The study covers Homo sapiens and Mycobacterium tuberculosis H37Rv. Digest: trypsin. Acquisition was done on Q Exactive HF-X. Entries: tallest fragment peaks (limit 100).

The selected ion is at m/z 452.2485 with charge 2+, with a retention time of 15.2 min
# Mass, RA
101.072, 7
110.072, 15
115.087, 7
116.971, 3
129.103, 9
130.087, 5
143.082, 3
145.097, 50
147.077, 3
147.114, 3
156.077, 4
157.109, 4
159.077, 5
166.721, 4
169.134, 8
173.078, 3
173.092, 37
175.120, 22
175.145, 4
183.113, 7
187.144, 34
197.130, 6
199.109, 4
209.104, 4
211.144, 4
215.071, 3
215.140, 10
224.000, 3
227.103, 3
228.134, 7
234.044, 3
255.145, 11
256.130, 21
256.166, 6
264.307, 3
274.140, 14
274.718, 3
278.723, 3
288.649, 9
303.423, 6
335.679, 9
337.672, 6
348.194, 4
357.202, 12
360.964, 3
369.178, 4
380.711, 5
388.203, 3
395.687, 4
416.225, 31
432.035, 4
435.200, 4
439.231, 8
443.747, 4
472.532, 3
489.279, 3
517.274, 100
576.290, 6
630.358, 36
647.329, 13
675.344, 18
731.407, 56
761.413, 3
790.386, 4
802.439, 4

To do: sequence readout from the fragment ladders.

Precursor neutral mass is 902.482 Da (m/z 452.2485, charge state 2+).

y series, reading in from the C-terminus, initial value water plus a proton (19.018):
y1 175.120: +156.102 = R
y(n) 416.225: +241.105 = an unresolved gap
y(n) 517.274: +101.049 = T
y(n) 630.358: +113.084 = L/I
y(n) 731.407: +101.049 = T
y(n) 802.439: +71.032 = A
Step from the last y ion to MH+: 101.05 = T

b ions in order from the N-terminus, measured from a proton (1.007):
b2 173.092: +172.085 = maybe A + T; order not shown
b3 274.140: +101.048 = T

What the steps support is TATLT[gap 241.105]R; they leave the rest open. L is written for L/I.

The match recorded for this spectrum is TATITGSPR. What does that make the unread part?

- GSP: calculated 241.106, observed 241.105
Total: 902.482 Da calculated, 902.482 Da from the precursor.

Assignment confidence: confident, 99%
Ions assigned:
mz,ion
175.120,y1 +R
416.225,y4 +GSP
517.274,y5 +T
630.358,y6 +I
731.407,y7 +T
802.439,y8 +A
173.092,b2 +TA
274.140,b3 +T
157.109,y1-H2O
255.145,y2-NH3
357.202,y7-H2O++
256.130,b3-H2O
145.097,a2
159.077,internal-TG
187.144,internal-TI-CO
197.130,internal-TI-H2O
215.140,internal-TI